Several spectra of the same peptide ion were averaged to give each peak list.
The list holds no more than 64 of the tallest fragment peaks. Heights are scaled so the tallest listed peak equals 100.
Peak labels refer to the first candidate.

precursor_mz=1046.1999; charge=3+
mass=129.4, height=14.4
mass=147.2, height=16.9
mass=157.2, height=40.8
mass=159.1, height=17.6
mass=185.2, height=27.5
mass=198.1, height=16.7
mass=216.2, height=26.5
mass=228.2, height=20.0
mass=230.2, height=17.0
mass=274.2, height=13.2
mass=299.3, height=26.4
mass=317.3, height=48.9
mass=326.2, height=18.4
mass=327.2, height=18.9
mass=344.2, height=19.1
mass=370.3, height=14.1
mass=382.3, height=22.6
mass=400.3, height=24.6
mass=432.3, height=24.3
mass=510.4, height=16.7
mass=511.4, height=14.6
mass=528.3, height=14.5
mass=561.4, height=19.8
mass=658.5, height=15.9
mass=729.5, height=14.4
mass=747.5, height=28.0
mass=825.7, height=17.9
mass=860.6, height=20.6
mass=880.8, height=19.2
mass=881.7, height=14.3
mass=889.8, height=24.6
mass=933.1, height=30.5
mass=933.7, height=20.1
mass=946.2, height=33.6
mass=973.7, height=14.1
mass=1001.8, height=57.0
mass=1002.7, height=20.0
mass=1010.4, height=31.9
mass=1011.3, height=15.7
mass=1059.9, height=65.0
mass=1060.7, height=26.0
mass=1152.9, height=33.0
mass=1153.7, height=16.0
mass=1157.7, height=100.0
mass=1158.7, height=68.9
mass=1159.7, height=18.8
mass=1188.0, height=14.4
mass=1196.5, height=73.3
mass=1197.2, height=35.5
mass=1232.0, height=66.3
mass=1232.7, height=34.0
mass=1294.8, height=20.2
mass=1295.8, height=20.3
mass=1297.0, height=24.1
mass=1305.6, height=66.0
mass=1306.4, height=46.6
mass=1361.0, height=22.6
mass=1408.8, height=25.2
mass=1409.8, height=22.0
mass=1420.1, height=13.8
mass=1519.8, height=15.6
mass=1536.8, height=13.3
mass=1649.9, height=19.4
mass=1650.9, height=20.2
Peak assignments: 147.2 y1 +K, 317.3 y3 +GL, 432.3 y4 +D, 561.4 y5 +E, 747.5 y6 +W, 860.6 y7 +L, 1157.7 y10 +PAE, 1294.8 y11 +H, 1408.8 y12 +N, 1536.8 y13 +Q, 1649.9 y14 +L, 825.7 y14^2, 889.8 y15^2 +Q, 946.2 y16^2 +L, 1010.4 y17^2 +Q, 1059.9 y18^2 +V, 1152.9 y19^2 +W, 1196.5 y20^2 +S, 1232.0 y21^2 +A, 1305.6 y22^2 +F, 1420.1 y24^2 +TQ, 185.2 b2 +AL, 299.3 b3 +N, 400.3 b4 +T, 528.3 b5 +Q, 1519.8 y13-17, 382.3 b4-18, 658.5 b6-17, 157.2 a2, 510.4 b5-18 or b9^2, 729.5 b7-17 or y6-18, 159.1 imm(W), 1158.7 y10+i, 1295.8 y11+i, 1409.8 y12+i, 1650.9 y14+i
ID: ALNTQFASWVQLQLQNHPAELWEDGLK (99%)
Mods: none
Theoretical neutral mass: 3135.5778 Da
Cleavages seen: 22 of 26

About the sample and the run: The sample material stems from Zea mays. The method of fragmentation was HCD. Low-resolution MS/MS; allow 0.5 m/z on fragment masses.